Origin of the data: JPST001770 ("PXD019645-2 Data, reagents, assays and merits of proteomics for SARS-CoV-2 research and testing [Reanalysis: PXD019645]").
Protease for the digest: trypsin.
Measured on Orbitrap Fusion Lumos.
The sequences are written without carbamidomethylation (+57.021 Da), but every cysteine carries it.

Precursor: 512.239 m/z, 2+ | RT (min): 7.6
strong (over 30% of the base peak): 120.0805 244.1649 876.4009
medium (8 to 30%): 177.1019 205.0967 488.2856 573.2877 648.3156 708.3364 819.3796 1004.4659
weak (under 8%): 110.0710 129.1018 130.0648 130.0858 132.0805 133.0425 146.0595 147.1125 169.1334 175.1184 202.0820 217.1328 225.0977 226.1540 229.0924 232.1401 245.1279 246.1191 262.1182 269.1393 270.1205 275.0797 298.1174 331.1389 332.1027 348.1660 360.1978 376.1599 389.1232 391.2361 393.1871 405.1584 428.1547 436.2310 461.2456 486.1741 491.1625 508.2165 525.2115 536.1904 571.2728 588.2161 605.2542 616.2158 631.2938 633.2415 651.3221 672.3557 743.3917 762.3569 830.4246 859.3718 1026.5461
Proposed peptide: FGGNCPFPK
Assignment confidence: 0.99
Theoretical neutral mass: 1022.4644 Da | Explained intensity: 75% | Bond coverage: 8 of 8 | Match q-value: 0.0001
Assigned peaks:
m/z 147.1125: y(1)
m/z 244.1649: y(2)
m/z 391.2361: y(3)
m/z 488.2856: y(4)
m/z 648.3156: y(5)
m/z 762.3569: y(6)
m/z 819.3796: y(7)
m/z 876.4009: y(8)
m/z 205.0967: b(2)
m/z 262.1182: b(3)
m/z 376.1599: b(4)
m/z 536.1904: b(5)
m/z 633.2415: b(6)
m/z 129.1018: y(1)-H2O
m/z 130.0858: y(1)-NH3
m/z 226.1540: y(2)-H2O
m/z 631.2938: y(5)-NH3
m/z 616.2158: b(6)-NH3
m/z 177.1019: a(2)
m/z 348.1660: a(4)
m/z 217.1328: internal PF-CO
m/z 229.0924: internal GGN
m/z 245.1279: internal PF
m/z 275.0797: internal NC
m/z 332.1027: internal GNC
m/z 389.1232: internal GGNC
m/z 405.1584: internal CPF
m/z 120.0805: imm. F
m/z 133.0425: imm. C(cam)